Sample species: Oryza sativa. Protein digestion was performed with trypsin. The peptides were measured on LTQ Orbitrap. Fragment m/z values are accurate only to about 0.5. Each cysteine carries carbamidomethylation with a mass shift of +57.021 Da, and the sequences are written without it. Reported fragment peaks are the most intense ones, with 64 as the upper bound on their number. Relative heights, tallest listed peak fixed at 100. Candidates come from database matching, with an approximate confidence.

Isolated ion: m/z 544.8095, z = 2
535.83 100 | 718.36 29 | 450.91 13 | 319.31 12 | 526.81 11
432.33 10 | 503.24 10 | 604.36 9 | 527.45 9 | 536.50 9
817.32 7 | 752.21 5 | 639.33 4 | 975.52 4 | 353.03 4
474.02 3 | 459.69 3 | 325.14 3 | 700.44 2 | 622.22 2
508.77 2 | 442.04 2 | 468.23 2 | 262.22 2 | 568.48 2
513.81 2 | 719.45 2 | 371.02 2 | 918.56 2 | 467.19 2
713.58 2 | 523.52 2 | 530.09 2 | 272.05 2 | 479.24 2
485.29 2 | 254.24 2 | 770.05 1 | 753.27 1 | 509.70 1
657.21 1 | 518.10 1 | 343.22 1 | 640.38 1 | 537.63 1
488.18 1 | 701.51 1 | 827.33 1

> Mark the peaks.
319.31 (y3+ +GSR); 432.33 (y4+ +L); 503.24 (y5+ +A); 604.36 (y6+ +T); 718.36 (y7+ +N); 817.32 (y8+ +V); 459.69 (y9++ +T); 975.52 (y10+ +G); 700.44 (y7-H2O+); 450.91 (y9-H2O++); 353.03 (b4-H2O+); 639.33 (b7-H2O+); 535.83 (parent-H2O++); 701.51 (y7-H2O+ isotope); 719.45 (y7+ isotope)

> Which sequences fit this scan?
1. IGTVNTALGSR - 99%

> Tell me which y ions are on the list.
y3, y4, y5, y6, y7, y8, y9 and y10.

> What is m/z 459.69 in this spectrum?
m/z: 459.69 | Ion: y9++ | Description: the last 9 residues (TVNTALGSR), charge 2+